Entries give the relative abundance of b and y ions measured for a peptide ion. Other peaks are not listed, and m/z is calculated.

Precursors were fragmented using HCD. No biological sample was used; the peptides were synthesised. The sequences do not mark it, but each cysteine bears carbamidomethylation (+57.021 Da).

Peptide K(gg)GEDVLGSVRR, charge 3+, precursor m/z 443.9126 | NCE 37
175.1190 15 y1+
287.6746 3 y5++
344.2166 7 y6++
393.7509 27 y7++
451.2643 16 y8++
515.7856 17 y9++
517.3205 1 y4+
544.2964 100 y10++
574.3420 9 y5+
687.4260 5 y6+
786.4944 1 y7+

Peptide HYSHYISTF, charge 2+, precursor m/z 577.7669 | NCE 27
166.0863 100 y1+
267.1339 54 y2+
301.1295 21 b2+
344.6455 98 b5++
354.1660 20 y3+
388.1616 12 b3+
401.1876 85 b6++
444.7036 67 b7++
467.2500 7 y4+
495.2274 31 b8++
525.2205 48 b4+
688.2838 71 b5+
801.3679 67 b6+
854.4043 14 y7+
888.3999 21 b7+
989.4476 8 b8+
1017.4677 9 y8+

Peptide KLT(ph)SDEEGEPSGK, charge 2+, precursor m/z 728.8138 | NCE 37
147.1128 6 y1+
204.1343 25 y2+
242.1863 27 b2+
291.1663 15 y3+
388.2191 100 y4+
423.2003 2 b3+
510.2323 1 b4+
517.2617 3 y5+
574.2831 12 y6+
625.2593 2 b5+
703.3257 7 y7+
754.3019 2 b6+
832.3683 8 y8+
883.3445 2 b7+
940.3659 2 b8+
947.3953 7 y9+
1034.4272 16 y10+
1069.4086 7 b9+

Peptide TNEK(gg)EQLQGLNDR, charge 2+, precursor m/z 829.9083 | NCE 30
175.1190 21 y1+
216.0979 22 b2+
290.1459 10 y2+
345.1405 13 b3+
404.1888 32 y3+
517.2729 12 y4+
574.2944 100 y5+
587.2784 14 b4+
657.8417 16 y10++
685.3389 16 b11++
702.3529 75 y6+
716.3210 12 b5+
722.3630 11 y11++
779.3844 6 y12++
815.4370 64 y7+
844.3795 8 b6+
943.4955 68 y8+
957.4636 12 b7+
1072.5382 91 y9+
1085.5222 6 b8+
1142.5437 2 b9+
1255.6277 3 b10+
1314.6760 18 y10+
1443.7186 8 y11+

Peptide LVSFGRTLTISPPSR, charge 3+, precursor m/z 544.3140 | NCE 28
213.1598 12 b2+
228.6319 3 y4++
272.1479 1 y5++
300.1918 1 b3+
359.2037 2 y3+
456.2565 8 y4+
543.2885 9 y5+
592.8409 5 y11++
656.3726 2 y6+
666.3751 7 y12++
709.8912 100 y13++
757.4203 2 y7+
759.4254 7 y14++
975.5622 2 b9+

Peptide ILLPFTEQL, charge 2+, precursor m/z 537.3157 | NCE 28
132.1019 52 y1+
227.1754 100 b2+
260.1605 19 y2+
340.2595 19 b3+
490.2508 11 y4+
734.3719 57 y6+
847.4560 22 y7+
942.5295 12 b8+

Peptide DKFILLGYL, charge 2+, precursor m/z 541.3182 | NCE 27
132.1019 97 y1+
244.1292 16 b2+
295.1652 83 y2+
352.1867 51 y3+
391.1976 19 b3+
394.2393 5 b7++
465.2708 42 y4+
475.7709 5 b8++
504.2816 57 b4+
578.3548 45 y5+
617.3657 60 b5+
691.4389 4 y6+
730.4498 67 b6+
787.4713 100 b7+
950.5346 72 b8+

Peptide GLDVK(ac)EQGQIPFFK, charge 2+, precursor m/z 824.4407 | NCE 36
147.1128 8 y1+
171.1128 18 b2+
286.1397 39 b3+
294.1812 39 y2+
385.2082 12 b4+
441.2496 12 y3+
538.3024 100 y4+
555.3137 2 b5+
651.3865 7 y5+
684.3563 1 b6+
779.4450 1 y6+
836.4665 8 y7+
964.5251 4 y8+
1093.5676 7 y9+
1263.6732 4 y10+

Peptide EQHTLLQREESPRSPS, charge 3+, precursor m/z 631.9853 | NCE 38
203.1026 55 y2+
258.1085 4 b2+
290.1347 9 y3+
395.1674 12 b3+
446.2358 2 y4+
496.2150 3 b4+
522.7571 7 y9++
543.2885 16 y5+
586.7864 15 y10++
609.2991 2 b5+
630.3206 19 y6+
643.3284 33 y11++
699.8704 46 y12++
750.3943 100 y13++
759.3632 8 y7+
818.9237 37 y14++
888.4058 8 y8+

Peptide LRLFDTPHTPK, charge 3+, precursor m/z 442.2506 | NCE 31
147.1128 12 y1+
241.6397 9 y4++
244.1656 17 y2+
270.1924 11 b2+
290.1661 29 y5++
323.1896 7 b5++
340.6899 8 y6++
345.2133 16 y3+
373.7134 5 b6++
383.2765 8 b3+
482.2722 14 y4+
490.7693 13 b8++
530.3449 12 b4+
541.2931 10 b9++
579.3250 23 y5+
589.8195 8 b10++
645.3719 100 b5+
680.3726 3 y6+
746.4196 28 b6+
795.3995 3 y7+

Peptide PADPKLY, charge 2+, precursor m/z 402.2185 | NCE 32
169.0972 29 b2+
182.0812 44 y1+
255.1396 9 b5++
284.1241 100 b3+
295.1652 20 y2+
311.6816 14 b6++
381.1768 9 b4+
423.2602 17 y3+
509.2718 20 b5+
520.3130 75 y4+
622.3559 5 b6+
635.3399 4 y5+
706.3770 9 y6+